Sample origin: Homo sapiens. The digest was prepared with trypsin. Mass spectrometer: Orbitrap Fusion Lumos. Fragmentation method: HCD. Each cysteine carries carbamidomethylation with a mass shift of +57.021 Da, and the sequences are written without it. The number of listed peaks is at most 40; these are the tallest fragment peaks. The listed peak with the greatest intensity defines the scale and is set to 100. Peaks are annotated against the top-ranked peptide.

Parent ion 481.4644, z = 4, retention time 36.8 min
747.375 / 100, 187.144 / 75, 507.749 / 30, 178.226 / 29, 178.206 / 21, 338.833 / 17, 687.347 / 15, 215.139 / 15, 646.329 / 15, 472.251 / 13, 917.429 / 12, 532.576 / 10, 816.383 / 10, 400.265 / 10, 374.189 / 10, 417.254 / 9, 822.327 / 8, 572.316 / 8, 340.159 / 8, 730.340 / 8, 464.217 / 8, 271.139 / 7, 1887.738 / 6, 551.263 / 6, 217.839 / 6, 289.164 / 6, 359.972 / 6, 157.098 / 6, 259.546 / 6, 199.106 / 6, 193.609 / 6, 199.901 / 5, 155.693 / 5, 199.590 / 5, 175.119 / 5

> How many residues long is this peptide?
The peptide is 16 residues long.

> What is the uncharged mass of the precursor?
1921.828 Da = 4 × (m/z − 1.00728).

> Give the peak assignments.
175.119: y1 | 400.265: y3 | 572.316: y5 | 687.347: y6 | 816.383: y7 | 917.429: y8 | 507.749: y9(2+) | 338.833: y9(3+) | 551.263: y10(2+) | 822.327: b6

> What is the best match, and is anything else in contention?
YK[+114.0429]DDADSPTEDGDKPR
ID confidence: 0.99

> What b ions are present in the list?
b6.

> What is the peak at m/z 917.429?
The m/z 917.429 peak is y8, meaning the last 8 residues (TEDGDKPR), charge 1+.

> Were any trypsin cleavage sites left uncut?
Count: 0.

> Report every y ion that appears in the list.
y1, y3, y5, y6, y7, y8, y9 and y10.